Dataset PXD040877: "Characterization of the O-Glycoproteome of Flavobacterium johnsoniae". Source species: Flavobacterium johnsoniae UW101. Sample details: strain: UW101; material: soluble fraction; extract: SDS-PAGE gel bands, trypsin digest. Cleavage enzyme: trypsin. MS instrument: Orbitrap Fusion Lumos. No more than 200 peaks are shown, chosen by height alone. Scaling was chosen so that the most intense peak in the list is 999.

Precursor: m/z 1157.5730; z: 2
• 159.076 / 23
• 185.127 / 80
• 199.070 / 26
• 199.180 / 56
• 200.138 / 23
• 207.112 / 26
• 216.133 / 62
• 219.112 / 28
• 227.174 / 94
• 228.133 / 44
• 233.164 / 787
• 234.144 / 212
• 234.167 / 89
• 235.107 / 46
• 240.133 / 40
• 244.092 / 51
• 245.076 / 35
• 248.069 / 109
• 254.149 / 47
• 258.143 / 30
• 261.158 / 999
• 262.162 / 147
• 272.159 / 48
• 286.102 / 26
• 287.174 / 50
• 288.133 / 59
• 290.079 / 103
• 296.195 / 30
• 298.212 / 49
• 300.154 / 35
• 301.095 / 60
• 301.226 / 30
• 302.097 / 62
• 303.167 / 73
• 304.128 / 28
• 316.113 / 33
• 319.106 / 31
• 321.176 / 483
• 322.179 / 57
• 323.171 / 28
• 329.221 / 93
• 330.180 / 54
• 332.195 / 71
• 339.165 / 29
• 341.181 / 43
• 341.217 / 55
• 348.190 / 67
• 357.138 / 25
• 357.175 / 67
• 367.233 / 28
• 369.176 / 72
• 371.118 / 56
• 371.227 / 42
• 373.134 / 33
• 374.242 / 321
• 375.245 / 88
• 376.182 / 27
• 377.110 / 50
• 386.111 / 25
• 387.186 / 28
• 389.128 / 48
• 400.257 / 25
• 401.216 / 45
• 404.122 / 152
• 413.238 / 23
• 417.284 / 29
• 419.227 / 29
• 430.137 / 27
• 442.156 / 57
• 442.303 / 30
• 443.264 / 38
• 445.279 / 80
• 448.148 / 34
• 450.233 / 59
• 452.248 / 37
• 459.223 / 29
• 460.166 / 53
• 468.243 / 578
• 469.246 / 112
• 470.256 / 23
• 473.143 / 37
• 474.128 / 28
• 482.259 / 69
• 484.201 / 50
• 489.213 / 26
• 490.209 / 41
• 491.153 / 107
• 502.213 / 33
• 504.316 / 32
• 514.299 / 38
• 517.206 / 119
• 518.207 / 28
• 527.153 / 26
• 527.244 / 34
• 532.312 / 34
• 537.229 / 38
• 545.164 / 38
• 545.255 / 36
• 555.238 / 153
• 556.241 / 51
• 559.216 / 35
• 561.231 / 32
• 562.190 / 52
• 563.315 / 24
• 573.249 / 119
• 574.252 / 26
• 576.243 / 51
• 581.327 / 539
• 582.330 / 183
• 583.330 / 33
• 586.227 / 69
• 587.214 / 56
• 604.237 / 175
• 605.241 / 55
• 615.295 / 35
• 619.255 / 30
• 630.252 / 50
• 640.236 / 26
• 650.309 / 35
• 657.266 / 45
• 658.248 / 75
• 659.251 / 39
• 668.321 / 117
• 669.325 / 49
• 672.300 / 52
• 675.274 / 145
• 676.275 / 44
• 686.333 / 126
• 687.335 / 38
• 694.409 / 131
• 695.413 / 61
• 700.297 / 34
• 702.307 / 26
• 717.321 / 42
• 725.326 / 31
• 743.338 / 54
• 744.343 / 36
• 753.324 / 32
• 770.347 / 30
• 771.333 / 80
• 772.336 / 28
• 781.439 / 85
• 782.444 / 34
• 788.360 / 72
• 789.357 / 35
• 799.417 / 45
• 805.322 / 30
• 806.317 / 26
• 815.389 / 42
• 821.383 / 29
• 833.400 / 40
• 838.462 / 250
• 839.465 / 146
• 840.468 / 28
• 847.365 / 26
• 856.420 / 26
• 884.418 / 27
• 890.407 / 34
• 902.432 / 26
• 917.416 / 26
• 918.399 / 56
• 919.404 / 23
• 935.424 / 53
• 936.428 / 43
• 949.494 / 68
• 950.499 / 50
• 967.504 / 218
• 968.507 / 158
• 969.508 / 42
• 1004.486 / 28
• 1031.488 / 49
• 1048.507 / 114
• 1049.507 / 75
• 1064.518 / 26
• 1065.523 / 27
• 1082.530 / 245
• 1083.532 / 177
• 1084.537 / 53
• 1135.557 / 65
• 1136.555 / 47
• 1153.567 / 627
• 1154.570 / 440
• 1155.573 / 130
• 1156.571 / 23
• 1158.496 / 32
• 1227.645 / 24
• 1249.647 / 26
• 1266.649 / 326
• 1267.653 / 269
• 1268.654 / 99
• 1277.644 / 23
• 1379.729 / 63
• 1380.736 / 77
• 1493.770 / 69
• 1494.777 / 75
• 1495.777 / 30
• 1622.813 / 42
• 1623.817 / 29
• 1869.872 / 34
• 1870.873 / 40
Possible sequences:
* FLLASC[+57.0215]ENLIADEGSILFSSK	99%
Monoisotopic mass: 2313.1562 Da | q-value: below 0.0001 | Source protein: Lactate utilization protein B/C (Fjoh_2599, A5FGQ0) | Location: 103-123 | Residues the ladder does not order: F1-L2, S20-K21
Peak assignments: b2 (261.158) | a2 (233.164) | y11 (1153.567) | y4 (468.243) | y5 (581.327) | y3 (321.176) | y11 iso1 (1154.570) | y12 (1266.649) | b3 (374.242) | y12 iso1 (1267.653) | y8 (838.462) | y10 (1082.530) | y9 (967.504) | y2 (234.144) | y5 iso1 (582.330) | y10 iso1 (1083.532) | y9 iso1 (968.507) | int(C[+57.0215]EN) (404.122) | b2 iso1 (262.162) | y8 iso1 (839.465) | y6 (694.409) | y11 iso2 (1155.573) | int(C[+57.0215]ENL) (517.206) | b9 (1048.507) | y4 iso1 (469.246) | int(SC[+57.0215]) (248.069) | int(SC[+57.0215]EN) (491.153) | int(C[+57.0215]E) (290.079) | y12 iso2 (1268.654) | int(LL) (227.174) | a2 iso1 (234.167) | b3 iso1 (375.245) | y7 (781.439) | int(LA) (185.127) | b4 (445.279) | y13 iso1 (1380.736) | b9 iso1 (1049.507) | y14 iso1 (1494.777) | y3-H2O (303.167) | y14 (1493.770) | y9-H2O (949.494) | int(ENL) (357.175) | int(LFS) (348.190) | y11-H2O (1135.557) | y13 (1379.729) | y2-H2O (216.133) | int(DEG) (302.097) | y6 iso1 (695.413) | int(ASC[+57.0215]-H2O) (301.095) | y4-H2O (450.233) | y3 iso1 (322.179) | b8-NH3 (918.399) | int(LL-CO) (199.180) | int(NLI) (341.217) | int(LFS-H2O) (330.180) | b8 (935.424) | y10 iso2 (1084.537) | int(EN) (244.092) | y9-H2O iso1 (950.499) | int(SC[+57.0215]E) (377.110) | int(LLA) (298.212) | b9-NH3 (1031.488) | int(DEGS) (389.128) | int(LAS) (272.159) | y11-H2O iso1 (1136.555) | int(LAS-H2O) (254.149) | int(FS) (235.107) | int(NL) (228.133) | b8 iso1 (936.428) | int(GSIL) (371.227) | y9 iso2 (969.508) | y15 (1622.813) | int(GSI-H2O) (240.133) | y17 iso1 (1870.873) | b5-H2O (514.299) | int(IAD) (300.154) | int(DE) (245.076) | b5 (532.312) | y7 iso1 (782.444) | y17 (1869.872) | int(ASC[+57.0215]E) (448.148) | y5 iso2 (583.330) | int(ADE) (316.113) | int(ADEG) (373.134) | a5 (504.316) | int(ASC[+57.0215]) (319.106) | y14 iso2 (1495.777) | int(GSI) (258.143) | b7 (821.383) | y15 iso1 (1623.817) | int(ENL-H2O) (339.165) | a4 (417.284) | y8 iso2 (840.468) | int(EGSI) (387.186) | int(C[+57.0215]ENL) iso1 (518.207) | y10-H2O iso1 (1065.523) | b8-H2O (917.416) | y10-H2O (1064.518) | int(FS-CO) (207.112) | int(C[+57.0215]EN-H2O) (386.111) | y5-H2O (563.315) | int(LIAD) (413.238) | int(NL-CO) (200.138) | int(AS) (159.076) | int(ENLI) (470.256) | y11 iso3 (1156.571) | b8-NH3 iso1 (919.404)